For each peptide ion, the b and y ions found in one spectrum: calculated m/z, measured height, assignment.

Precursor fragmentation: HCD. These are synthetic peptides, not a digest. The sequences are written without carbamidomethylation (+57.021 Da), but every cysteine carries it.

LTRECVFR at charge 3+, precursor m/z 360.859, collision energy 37
175.119/100 y1
215.139/2 b2
322.187/48 y2
371.240/3 b3
421.256/22 y3
433.719/21 y6++
484.243/73 y7++
581.286/35 y4
660.313/2 b5
710.329/51 y5

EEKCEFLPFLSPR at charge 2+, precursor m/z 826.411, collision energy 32
175.119/3 y1
259.092/2 b2
272.172/11 y2
359.204/17 y3
387.187/2 b3
472.288/5 y4
547.218/9 b4
619.356/5 y5
633.321/1 y10++
676.261/5 b5
697.368/24 y11++
716.409/100 y6
761.890/3 y12++
823.329/3 b6
829.493/31 y7
936.413/6 b7
976.561/31 y8
1105.604/32 y9
1265.635/42 y10
1393.730/2 y11

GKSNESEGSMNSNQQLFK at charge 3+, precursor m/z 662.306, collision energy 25
147.113/62 y1
186.124/24 b2
268.166/2 y4++
273.156/2 b3
294.181/100 y2
302.140/2 b6++
332.195/2 y5++
366.662/3 b7++
387.199/8 b4
389.216/7 y6++
395.172/4 b8++
407.265/39 y3
432.732/11 y7++
438.688/11 b9++
489.754/28 y8++
504.209/7 b10++
516.241/19 b5
535.324/29 y4
555.274/19 y9++
561.230/12 b11++
598.790/3 y10++
603.273/14 b6
604.746/19 b12++
627.301/9 y11++
663.382/31 y5
725.797/14 b14++
732.316/24 b7
735.338/9 y13++
777.425/52 y6
789.337/26 b8
789.826/11 b15++
846.368/17 b16++
864.457/85 y7
876.369/82 b9
919.902/5 b17++
978.500/87 y8
1007.410/34 b10
1109.541/11 y9
1121.453/10 b11
1208.485/3 b12

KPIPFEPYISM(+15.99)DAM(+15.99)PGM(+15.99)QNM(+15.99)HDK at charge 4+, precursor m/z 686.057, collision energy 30
147.113/6 y1
226.155/11 b2
262.140/9 y2
339.239/49 b3
356.705/6 b6++
399.199/7 y3
405.231/28 b7++
436.292/12 b4
486.763/15 b8++
496.700/1 y8++
523.865/4 y13+++
543.305/11 b9++
545.226/52 y9++
546.234/16 y4
552.876/13 y14+++
583.360/26 b5
586.821/3 b10++
590.570/3 y15+++
618.744/16 y10++
654.263/15 y11++
660.277/8 y5
677.276/15 y17+++
711.776/30 y12++
712.403/95 b6
785.294/18 y13++
809.456/9 b7
828.810/64 y14++
885.352/18 y15++
935.371/7 y7
966.883/3 y16++
972.519/100 b8
992.392/5 y8
1015.410/6 y17++
1085.603/22 b9
1089.445/63 y9
1172.635/2 b10
1236.481/5 y10
1307.518/2 y11

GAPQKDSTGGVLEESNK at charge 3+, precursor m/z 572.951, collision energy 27
129.066/13 b2
147.113/4 y1
226.119/11 b3
261.156/4 y2
303.640/1 y5++
342.669/1 b7++
348.188/11 y3
354.177/2 b4
360.182/30 y6++
393.193/1 b8++
409.716/4 y7++
438.227/1 y8++
450.215/5 b10++
466.738/2 y9++
477.230/25 y4
482.272/1 b5
499.749/8 b11++
517.262/1 y10++
556.291/2 b12++
597.299/2 b6
606.273/68 y5
620.812/1 b13++
682.339/10 y13++
684.331/3 b7
685.333/1 b14++
719.357/100 y6
728.849/1 b15++
746.368/7 y14++
785.379/4 b8
794.894/87 y15++
818.425/6 y7
842.400/3 b9
875.447/9 y8
899.422/26 b10
932.468/14 y9
998.490/21 b11
1033.516/1 y10
1120.548/1 y11
1235.575/2 y12
1363.670/2 y13

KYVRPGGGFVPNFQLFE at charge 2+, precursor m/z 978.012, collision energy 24
148.060/3 y1
295.129/7 y2
408.213/4 y3
536.271/8 y4
547.335/9 b4
710.380/9 b13++
774.410/52 b14++
830.952/100 b15++
894.436/49 y7
904.486/80 b16++
913.965/4 y16++
1061.589/56 b10
1272.685/4 b12

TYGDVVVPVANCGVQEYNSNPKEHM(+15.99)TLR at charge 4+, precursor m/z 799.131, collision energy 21
175.119/1 y1
265.118/8 b2
322.140/1 b3
437.167/5 b4
465.745/1 y7++
536.235/9 b5
571.293/1 y9++
588.277/3 y14+++
614.809/1 y10++
621.300/3 y15+++
635.304/14 b6
640.307/1 y16+++
671.830/2 y11++
673.345/1 y5
693.651/4 y17+++
731.665/6 y18+++
734.372/22 b7
753.362/6 y12++
755.344/6 y19+++
788.367/1 y20+++
817.883/8 y13++
820.718/100 y21+++
831.425/1 b8
853.741/20 y22+++
881.912/21 y14++
886.764/5 y23+++
919.786/1 y24+++
930.483/3 y7
930.493/3 b9
931.447/3 y15++
958.129/1 y25+++
959.957/12 y16++
977.136/3 y26+++
1001.530/2 b10
1027.535/1 y8
1031.490/1 y27+++
1039.973/4 y17++
1096.994/5 y18++
1115.573/1 b11
1132.513/4 y19++
1182.047/1 y20++
1230.573/12 y21++
1275.604/1 b12
1280.108/1 y22++
1332.625/1 b13
1431.694/1 b14